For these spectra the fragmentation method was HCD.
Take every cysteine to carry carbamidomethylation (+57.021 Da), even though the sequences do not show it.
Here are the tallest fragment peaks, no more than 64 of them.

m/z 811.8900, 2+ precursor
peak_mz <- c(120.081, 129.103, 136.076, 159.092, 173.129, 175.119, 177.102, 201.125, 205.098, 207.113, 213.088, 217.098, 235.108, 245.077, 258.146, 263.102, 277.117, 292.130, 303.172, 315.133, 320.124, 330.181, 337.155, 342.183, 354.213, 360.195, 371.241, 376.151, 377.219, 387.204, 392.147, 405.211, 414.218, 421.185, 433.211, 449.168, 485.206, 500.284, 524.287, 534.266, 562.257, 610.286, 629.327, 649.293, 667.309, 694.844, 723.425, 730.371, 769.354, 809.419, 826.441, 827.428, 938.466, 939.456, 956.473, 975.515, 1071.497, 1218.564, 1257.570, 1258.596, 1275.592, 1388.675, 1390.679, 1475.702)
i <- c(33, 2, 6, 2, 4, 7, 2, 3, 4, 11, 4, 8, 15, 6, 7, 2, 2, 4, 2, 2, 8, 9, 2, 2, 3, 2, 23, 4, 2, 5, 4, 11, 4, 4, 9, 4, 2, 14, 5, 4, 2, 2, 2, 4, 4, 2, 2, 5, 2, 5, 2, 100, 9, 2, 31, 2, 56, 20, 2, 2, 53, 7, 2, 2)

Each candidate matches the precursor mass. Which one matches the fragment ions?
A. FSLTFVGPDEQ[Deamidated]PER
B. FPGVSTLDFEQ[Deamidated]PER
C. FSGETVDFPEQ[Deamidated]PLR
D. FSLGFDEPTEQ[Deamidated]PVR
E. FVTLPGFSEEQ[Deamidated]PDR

D, that is, FSLGFDEPTEQ[Deamidated]PVR. b and y ions with a match: 6 for A, 2 for B, 6 for C, 17 for D and 4 for E.

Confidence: near certain
Ion assignments: 120.081 -> immonium F, 173.129 -> SL-CO internal, 175.119 -> y1, 177.102 -> GF-CO internal, 201.125 -> SL internal, 205.098 -> GF internal, 207.113 -> a2, 217.098 -> b2-H2O, 235.108 -> b2, 245.077 -> DE internal, 258.146 -> SLG internal, 263.102 -> FD internal, 320.124 -> GFD internal, 330.181 -> b3-H2O, 354.213 -> y3-NH3, 371.241 -> y3, 377.219 -> a4, 387.204 -> b4-H2O, 392.147 -> FDE internal, 405.211 -> b4, 414.218 -> y7++, 433.211 -> LGFD internal, 449.168 -> GFDE internal, 500.284 -> y4, 534.266 -> b5-H2O, 629.327 -> y5, 649.293 -> b6-H2O, 667.309 -> b6, 694.844 -> y12++, 730.371 -> y6, 809.419 -> y7-H2O, 827.428 -> y7, 938.466 -> y8-H2O, 939.456 -> y8-NH3, 956.473 -> y8, 1071.497 -> y9, 1218.564 -> y10, 1257.570 -> y11-H2O, 1275.592 -> y11, 1388.675 -> y12, 1475.702 -> y13